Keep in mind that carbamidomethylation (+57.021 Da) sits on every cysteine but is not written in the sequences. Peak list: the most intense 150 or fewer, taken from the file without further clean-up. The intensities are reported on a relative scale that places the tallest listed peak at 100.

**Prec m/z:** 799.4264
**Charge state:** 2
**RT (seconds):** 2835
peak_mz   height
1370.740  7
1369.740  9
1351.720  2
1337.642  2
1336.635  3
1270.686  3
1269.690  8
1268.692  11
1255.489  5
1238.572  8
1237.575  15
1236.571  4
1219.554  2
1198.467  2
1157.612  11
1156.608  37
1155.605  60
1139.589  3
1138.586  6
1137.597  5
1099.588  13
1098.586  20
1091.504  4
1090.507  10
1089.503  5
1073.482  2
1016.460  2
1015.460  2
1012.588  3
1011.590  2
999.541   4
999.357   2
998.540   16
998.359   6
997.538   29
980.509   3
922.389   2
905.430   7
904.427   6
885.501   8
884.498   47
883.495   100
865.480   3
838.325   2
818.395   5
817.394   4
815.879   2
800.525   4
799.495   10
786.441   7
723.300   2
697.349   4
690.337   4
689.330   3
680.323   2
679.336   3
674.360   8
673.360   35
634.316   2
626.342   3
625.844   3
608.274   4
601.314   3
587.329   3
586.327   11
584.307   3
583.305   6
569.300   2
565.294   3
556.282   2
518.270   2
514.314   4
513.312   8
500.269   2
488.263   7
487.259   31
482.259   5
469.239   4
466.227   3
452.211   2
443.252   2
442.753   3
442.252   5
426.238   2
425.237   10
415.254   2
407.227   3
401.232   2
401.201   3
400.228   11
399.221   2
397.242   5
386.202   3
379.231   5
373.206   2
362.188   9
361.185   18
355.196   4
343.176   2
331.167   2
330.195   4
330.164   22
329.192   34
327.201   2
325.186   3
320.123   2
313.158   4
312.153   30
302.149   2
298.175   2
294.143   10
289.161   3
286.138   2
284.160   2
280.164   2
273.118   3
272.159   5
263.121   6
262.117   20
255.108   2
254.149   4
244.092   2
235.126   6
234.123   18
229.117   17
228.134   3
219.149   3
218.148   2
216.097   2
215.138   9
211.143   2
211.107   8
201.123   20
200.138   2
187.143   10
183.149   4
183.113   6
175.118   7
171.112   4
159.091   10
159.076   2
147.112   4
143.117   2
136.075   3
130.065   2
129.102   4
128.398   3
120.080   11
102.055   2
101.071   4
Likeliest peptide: EVTLGTNPISVSAPGR
Conf.: 99%
Chemical formula: C68H116N20O24
Explained intensity: 70%
Bonds covered: 13 of 15
Protein: Uncharacterized protein LOC116291913 (LOC116291913, A0A6P8HGN3)
Order not fixed by the main ion series: E1-V2, P14-G15
Peak annotations:
102.055	a(1)+
143.117	int(LG-CO)
159.076	int(GT)
171.112	int(LG)
175.118	y(1)+
183.149	int(PI-CO)
187.143	int(TL-CO)
201.123	a(2)+
211.107	b(2)-H2O+
211.143	int(PI)
215.138	int(TL)
216.097	int(TN)
229.117	b(2)+
254.149	int(TLG-H2O)
255.108	int(GTN-H2O)
272.159	int(TLG)
273.118	int(GTN)
280.164	int(PIS-H2O)
298.175	int(PIS)
312.153	b(3)-H2O+
313.158	b(3)-H2O+ isotope
325.186	int(NPI)
329.192	y(3)+
330.164	b(3)+
330.195	y(3)+ isotope
331.167	b(3)+ isotope
355.196	int(VSAP)
373.206	int(TLGT)
386.202	int(LGTN)
397.242	int(PISV)
400.228	y(4)+
401.232	y(4)+ isotope
425.237	b(4)-H2O+
426.238	b(4)-H2O+ isotope
442.252	y(9)++
442.753	y(9)++ isotope
443.252	y(9)++ 2nd isotope
482.259	b(5)-H2O+
487.259	y(5)+
488.263	y(5)+ isotope
500.269	b(5)+
569.300	y(6)-NH3+
583.305	b(6)-H2O+
584.307	b(6)-H2O+ isotope
586.327	y(6)+
587.329	y(6)+ isotope
601.314	b(6)+
625.844	y(13)-H2O++
626.342	y(13)-H2O++ isotope
673.360	y(7)+
674.360	y(7)+ isotope
697.349	b(7)-H2O+
786.441	y(8)+
865.480	y(9)-H2O+
883.495	y(9)+
884.498	y(9)+ isotope
885.501	y(9)+ 2nd isotope
980.509	y(10)-NH3+
997.538	y(10)+
998.540	y(10)+ isotope
999.541	y(10)+ 2nd isotope
1098.586	y(11)+
1099.588	y(11)+ isotope
1137.597	y(12)-H2O+
1138.586	y(12)-NH3+
1139.589	y(12)-NH3+ isotope
1155.605	y(12)+
1156.608	y(12)+ isotope
1157.612	y(12)+ 2nd isotope
1268.692	y(13)+
1269.690	y(13)+ isotope
1270.686	y(13)+ 2nd isotope
1351.720	y(14)-H2O+
1369.740	y(14)+
1370.740	y(14)+ isotope

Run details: Taxonomy: Actinia fragacea. The sample: extract: SDT buffer protein extract, trypsin digest. Digestion was done with trypsin. Acquired on Q Exactive HF with HCD.